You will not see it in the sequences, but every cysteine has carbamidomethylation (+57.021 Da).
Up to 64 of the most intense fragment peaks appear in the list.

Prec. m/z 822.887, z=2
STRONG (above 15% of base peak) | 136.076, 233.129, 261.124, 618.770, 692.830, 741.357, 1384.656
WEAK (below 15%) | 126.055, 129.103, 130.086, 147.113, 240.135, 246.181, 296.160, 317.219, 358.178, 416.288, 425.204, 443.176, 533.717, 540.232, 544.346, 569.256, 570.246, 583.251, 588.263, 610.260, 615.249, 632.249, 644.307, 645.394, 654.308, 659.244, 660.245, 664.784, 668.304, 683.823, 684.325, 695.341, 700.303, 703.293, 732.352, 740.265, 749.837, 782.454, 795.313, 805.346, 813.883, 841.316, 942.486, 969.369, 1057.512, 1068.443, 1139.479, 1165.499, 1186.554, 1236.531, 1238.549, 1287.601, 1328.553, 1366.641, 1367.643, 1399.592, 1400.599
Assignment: YPPTEDCHTQVAVK (99%)
Modifications: only the fixed ones
Molecular formula: C71H109N19O24S
Calculated mass: 1643.7614 Da
Intensity explained: 80%
Cleavages seen: 13 of 13
Ion assignments: 147.113 [y1], 246.181 [y2], 317.219 [y3], 416.288 [y4], 544.346 [y5], 645.394 [y6], 782.454 [y7], 942.486 [y8], 1057.512 [y9], 1186.554 [y10], 1287.601 [y11], 644.307 [y11++], 1384.656 [y12], 692.830 [y12++], 741.357 [y13++], 261.124 [b2], 358.178 [b3], 588.263 [b5], 703.293 [b6], 615.249 [b10++], 1328.553 [b11], 664.784 [b11++], 1399.592 [b12], 700.303 [b12++], 749.837 [b13++], 129.103 [y1-H2O], 130.086 [y1-NH3], 1366.641 [y12-H2O], 683.823 [y12-H2O++], 732.352 [y13-H2O++], 233.129 [a2], 813.883 [parent-H2O++], 296.160 [int PPT], 425.204 [int PPTE], 443.176 [int PTED], 540.232 [int PPTED], 740.265 [int PTEDCH], 136.076 [immonium Y], 684.325 [y12-H2O++ 13C], 1367.643 [y12-H2O 13C], 1400.599 [b12 13C]

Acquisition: Biological source: Photorhabdus laumondii. Protease used: trypsin. Measured on Q Exactive.